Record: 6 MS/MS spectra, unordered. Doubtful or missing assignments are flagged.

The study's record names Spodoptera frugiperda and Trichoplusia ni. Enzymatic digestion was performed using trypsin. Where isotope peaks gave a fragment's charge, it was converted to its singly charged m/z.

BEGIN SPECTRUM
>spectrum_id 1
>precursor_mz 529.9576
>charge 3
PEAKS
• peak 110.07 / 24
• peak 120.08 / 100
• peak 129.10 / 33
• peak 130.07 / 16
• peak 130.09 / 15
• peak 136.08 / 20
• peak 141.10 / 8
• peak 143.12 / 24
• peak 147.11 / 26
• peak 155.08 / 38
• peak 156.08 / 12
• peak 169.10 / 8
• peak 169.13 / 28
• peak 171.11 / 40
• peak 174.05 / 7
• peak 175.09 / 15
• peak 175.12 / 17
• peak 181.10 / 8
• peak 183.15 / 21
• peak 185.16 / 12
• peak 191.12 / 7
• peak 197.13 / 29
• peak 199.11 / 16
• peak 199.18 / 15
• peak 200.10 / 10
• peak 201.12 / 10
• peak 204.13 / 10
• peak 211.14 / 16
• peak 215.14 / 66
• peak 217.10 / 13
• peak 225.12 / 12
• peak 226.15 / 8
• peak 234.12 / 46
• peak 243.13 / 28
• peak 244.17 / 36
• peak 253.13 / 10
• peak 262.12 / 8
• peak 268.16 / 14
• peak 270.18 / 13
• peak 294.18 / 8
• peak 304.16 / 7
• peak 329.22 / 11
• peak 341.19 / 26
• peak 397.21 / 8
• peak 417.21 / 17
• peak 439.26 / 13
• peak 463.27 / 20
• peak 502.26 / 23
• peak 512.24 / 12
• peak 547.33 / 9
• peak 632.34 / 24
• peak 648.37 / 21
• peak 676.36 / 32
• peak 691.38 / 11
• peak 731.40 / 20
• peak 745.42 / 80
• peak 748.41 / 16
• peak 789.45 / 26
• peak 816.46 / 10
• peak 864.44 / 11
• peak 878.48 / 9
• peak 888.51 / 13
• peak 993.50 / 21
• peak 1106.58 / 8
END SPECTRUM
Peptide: QAAPLIDFVNDQKK at M+1, very strong
Molecular formula: C71H115N19O22
Intensity explained: 25%
Identified fragments: 120.08 is imm F | 129.10 is y(1)-18 | 130.09 is y(1)-17 | 147.11 is y(1) | 200.10 is b(2) | 253.13 is b(3)-18 | 439.26 is internal-PLID | 463.27 is b(5)-18 | 632.34 is y(5) | 691.38 is b(7)-18 | 731.40 is y(6) | 878.48 is y(7) | 993.50 is y(8) | 1106.58 is y(9)

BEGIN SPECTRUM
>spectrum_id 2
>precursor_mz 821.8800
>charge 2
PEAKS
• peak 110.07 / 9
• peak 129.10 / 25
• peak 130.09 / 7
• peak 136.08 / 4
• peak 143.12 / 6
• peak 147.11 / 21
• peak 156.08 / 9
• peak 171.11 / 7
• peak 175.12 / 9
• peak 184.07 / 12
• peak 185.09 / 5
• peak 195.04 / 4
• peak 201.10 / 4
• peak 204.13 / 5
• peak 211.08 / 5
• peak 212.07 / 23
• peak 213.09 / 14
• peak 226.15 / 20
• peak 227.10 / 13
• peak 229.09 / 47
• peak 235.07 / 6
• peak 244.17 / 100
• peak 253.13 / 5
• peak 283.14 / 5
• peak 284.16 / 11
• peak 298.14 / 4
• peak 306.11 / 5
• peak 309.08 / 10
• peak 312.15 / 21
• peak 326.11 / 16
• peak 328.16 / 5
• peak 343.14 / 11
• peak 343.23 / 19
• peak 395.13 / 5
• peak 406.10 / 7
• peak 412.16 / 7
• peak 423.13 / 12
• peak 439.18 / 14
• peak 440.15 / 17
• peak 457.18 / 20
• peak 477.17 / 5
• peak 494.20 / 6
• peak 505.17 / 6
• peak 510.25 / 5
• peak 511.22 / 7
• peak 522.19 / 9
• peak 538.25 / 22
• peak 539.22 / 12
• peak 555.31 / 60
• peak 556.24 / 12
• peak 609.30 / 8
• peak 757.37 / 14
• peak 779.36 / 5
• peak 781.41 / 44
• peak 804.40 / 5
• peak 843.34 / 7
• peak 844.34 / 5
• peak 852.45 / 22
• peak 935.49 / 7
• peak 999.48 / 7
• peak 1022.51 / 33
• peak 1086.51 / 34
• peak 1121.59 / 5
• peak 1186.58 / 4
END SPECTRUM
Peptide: NNNNVSM[+15.9949]APEPDVPK at M+1, very strong
Molecular formula: C67H108N20O26S
Intensity explained: 77%
Identified fragments: 129.10 is y(1)-18 | 130.09 is y(1)-17 | 147.11 is y(1) | 185.09 is internal-PD-28 | 201.10 is a(2) | 211.08 is b(2)-18 | 212.07 is b(2)-17 | 213.09 is internal-PD | 226.15 is y(2)-18 | 227.10 is internal-PE | 229.09 is b(2) | 235.07 is internal-SM[+15.9949] | 244.17 is y(2) | 298.14 is internal-APE | 306.11 is internal-SM[+15.9949]A | 312.15 is internal-PDV | 326.11 is b(3)-17 | 328.16 is internal-NNV | 343.14 is b(3) | 343.23 is y(3) | 439.18 is internal-PEPD | 440.15 is b(4)-17 | 457.18 is b(4) | 538.25 is internal-PEPDV | 539.22 is b(5)-17 | 555.31 is y(5) | 556.24 is b(5) | 781.41 is y(7) | 843.34 is b(8)-18 | 852.45 is y(8) | 935.49 is y(9)-64 | 999.48 is y(9) | 1022.51 is y(10)-64 | 1086.51 is y(10) | 1121.59 is y(11)-64

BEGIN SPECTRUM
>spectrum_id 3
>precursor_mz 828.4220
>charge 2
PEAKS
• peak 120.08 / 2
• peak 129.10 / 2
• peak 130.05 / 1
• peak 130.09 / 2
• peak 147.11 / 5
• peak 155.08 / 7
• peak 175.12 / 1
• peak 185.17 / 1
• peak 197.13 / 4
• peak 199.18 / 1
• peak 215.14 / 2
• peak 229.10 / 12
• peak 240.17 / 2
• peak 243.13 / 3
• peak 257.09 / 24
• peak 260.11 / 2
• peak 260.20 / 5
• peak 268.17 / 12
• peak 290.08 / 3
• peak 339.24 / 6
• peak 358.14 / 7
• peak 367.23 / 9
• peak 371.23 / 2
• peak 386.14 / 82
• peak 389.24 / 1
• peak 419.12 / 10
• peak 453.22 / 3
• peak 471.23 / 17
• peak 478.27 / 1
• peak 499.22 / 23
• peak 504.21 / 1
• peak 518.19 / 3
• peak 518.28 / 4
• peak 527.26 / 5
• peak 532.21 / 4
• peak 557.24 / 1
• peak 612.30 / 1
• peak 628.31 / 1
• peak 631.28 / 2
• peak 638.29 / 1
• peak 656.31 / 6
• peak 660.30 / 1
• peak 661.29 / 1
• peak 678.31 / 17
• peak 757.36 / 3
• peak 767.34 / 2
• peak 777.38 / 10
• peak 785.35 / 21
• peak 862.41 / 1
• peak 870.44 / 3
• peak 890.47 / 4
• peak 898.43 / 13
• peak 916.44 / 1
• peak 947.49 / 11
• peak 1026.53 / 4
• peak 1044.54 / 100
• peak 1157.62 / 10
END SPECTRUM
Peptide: C[+39.9949]LEILPGLVC[+57.0215]EEIK, moderate
Identified fragments: 129.10 is y(1)-18 | 130.09 is y(1)-17 | 147.11 is y(1) | 155.08 is internal-PG | 215.14 is internal-LE-28 | 229.10 is a(2) | 243.13 is internal-LE | 257.09 is b(2) | 260.11 is internal-VC[+57.0215] | 260.20 is y(2) | 268.17 is internal-LPG | 290.08 is internal-C[+57.0215]E | 358.14 is a(3) | 367.23 is internal-PGLV | 371.23 is y(3)-18 | 386.14 is b(3) | 389.24 is y(3) | 419.12 is internal-C[+57.0215]EE | 471.23 is a(4) | 499.22 is b(4) | 518.19 is internal-VC[+57.0215]EE | 518.28 is y(4) | 527.26 is internal-PGLVC[+57.0215] | 532.21 is internal-C[+57.0215]EEI | 612.30 is b(5) | 656.31 is internal-PGLVC[+57.0215]E | 660.30 is y(5)-18 | 678.31 is y(5) | 777.38 is y(6) | 890.47 is y(7) | 947.49 is y(8) | 1026.53 is y(9)-18 | 1044.54 is y(9) | 1157.62 is y(10)

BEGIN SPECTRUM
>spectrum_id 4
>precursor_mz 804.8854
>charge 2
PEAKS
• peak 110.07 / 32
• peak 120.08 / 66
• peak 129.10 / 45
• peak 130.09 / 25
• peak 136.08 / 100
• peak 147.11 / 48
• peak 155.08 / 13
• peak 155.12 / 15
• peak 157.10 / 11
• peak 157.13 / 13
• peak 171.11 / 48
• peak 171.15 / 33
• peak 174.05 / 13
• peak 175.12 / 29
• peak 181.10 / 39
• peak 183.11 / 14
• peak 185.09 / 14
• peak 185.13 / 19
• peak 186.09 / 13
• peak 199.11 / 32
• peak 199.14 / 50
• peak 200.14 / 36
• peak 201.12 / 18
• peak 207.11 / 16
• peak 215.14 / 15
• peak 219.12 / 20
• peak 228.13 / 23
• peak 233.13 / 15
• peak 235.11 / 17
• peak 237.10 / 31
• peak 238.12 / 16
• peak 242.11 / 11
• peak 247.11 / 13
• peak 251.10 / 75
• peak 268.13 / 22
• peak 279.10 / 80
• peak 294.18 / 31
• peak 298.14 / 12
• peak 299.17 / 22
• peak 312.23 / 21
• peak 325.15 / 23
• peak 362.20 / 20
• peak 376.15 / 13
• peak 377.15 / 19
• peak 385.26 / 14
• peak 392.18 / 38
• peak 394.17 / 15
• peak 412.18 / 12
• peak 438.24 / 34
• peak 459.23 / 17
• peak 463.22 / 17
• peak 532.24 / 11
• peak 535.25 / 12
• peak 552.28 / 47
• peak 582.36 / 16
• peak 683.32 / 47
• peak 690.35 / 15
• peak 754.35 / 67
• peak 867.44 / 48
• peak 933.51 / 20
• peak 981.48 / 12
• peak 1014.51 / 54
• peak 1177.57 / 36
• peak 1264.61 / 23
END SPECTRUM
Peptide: SGPTSYFLAMNGSFK at M+2, very strong
Molecular formula: C73H107N17O22S
Intensity explained: 41%
Identified fragments: 120.08 is imm F | 129.10 is y(1)-18 | 130.09 is y(1)-17 | 136.08 is imm Y | 147.11 is y(1) | 242.11 is b(3) | 294.18 is y(2) | 325.15 is b(4)-18 | 412.18 is b(5)-18 | 438.24 is y(4) | 535.25 is y(5)-17 | 552.28 is y(5) | 683.32 is y(6) | 754.35 is y(7) | 867.44 is y(8) | 1014.51 is y(9) | 1177.57 is y(10) | 1264.61 is y(11)

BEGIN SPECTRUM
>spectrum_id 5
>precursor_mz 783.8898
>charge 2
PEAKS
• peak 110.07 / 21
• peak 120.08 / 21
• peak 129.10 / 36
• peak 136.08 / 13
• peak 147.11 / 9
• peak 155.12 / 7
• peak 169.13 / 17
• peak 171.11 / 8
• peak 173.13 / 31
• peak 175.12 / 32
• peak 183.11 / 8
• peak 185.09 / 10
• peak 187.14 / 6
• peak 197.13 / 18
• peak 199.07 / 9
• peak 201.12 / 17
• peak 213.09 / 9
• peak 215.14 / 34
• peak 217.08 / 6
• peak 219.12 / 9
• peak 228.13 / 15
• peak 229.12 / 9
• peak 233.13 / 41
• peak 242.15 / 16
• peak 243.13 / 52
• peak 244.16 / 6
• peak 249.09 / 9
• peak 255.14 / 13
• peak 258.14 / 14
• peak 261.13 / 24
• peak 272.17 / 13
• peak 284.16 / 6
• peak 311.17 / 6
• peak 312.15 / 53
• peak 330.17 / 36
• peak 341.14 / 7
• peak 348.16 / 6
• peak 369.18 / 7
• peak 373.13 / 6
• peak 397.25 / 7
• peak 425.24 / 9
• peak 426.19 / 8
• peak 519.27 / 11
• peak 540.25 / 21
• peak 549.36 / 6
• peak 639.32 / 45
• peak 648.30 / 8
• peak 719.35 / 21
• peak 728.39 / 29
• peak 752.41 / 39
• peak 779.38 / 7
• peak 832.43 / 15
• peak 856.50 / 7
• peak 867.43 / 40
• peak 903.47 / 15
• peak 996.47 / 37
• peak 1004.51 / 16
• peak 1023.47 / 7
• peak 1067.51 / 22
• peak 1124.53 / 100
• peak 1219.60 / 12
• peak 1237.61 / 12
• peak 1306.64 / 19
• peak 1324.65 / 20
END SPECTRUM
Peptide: LESIGAEDIVD[-18.0106]GNPR, strong
Molecular formula: C66H107N19O25
Intensity explained: 53%
Identified fragments: 171.11 is internal-IG | 173.13 is internal-SI-28 | 175.12 is y(1) | 183.11 is internal-SI-18 | 199.07 is internal-ES-18 | 201.12 is internal-SI | 215.14 is a(2) | 217.08 is internal-ES | 229.12 is internal-DI | 242.15 is internal-IGA | 243.13 is b(2) | 255.14 is y(2)-17 | 258.14 is internal-SIG | 272.17 is y(2) | 312.15 is b(3)-18 | 330.17 is b(3) | 373.13 is internal-GAED | 425.24 is b(4)-18 | 540.25 is y(5) | 639.32 is y(6) | 752.41 is y(7) | 867.43 is y(8) | 996.47 is y(9) | 1067.51 is y(10) | 1219.60 is y(12)-18 | 1237.61 is y(12) | 1306.64 is y(13)-18 | 1324.65 is y(13)

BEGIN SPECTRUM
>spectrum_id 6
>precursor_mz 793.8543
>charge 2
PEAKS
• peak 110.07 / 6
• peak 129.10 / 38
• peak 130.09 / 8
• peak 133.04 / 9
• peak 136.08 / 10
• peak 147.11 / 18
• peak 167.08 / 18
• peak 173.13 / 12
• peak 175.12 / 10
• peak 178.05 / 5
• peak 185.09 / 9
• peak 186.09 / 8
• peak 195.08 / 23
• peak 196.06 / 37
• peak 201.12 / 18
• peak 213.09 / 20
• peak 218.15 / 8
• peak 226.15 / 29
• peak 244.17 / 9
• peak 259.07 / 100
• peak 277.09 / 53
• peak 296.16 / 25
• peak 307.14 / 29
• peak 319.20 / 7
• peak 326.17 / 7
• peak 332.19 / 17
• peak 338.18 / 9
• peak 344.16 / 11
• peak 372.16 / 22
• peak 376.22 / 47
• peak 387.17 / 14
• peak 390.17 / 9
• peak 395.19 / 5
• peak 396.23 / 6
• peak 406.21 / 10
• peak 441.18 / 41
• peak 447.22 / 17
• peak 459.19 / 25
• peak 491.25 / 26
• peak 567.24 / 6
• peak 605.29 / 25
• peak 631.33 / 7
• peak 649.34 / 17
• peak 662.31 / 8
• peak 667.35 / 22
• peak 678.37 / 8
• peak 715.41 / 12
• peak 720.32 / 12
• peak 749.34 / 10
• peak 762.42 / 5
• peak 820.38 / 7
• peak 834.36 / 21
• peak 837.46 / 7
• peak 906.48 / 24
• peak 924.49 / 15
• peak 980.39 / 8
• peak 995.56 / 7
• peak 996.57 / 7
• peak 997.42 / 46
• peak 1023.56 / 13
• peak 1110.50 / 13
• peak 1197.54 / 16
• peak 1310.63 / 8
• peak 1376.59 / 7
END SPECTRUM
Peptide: EM[+15.9949]LSIYNDNN[+0.9840]GTAK, very strong
Molecular formula: C65H103N17O27S
Intensity explained: 52%
Identified fragments: 129.10 is y(1)-18 | 130.09 is y(1)-17 | 136.08 is imm Y | 147.11 is y(1) | 201.12 is y(2)-17 | 213.09 is b(2)-64 | 218.15 is y(2) | 259.07 is b(2)-18 | 277.09 is b(2) | 319.20 is y(3) | 326.17 is b(3)-64 | 372.16 is b(3)-18 | 376.22 is y(4) | 390.17 is b(3) | 459.19 is b(4)-18 | 491.25 is y(5) | 605.29 is y(6) | 720.32 is y(7) | 834.36 is y(8) | 980.39 is y(9)-17 | 997.42 is y(9) | 1110.50 is y(10) | 1197.54 is y(11) | 1310.63 is y(12) | 1376.59 is b(13)-64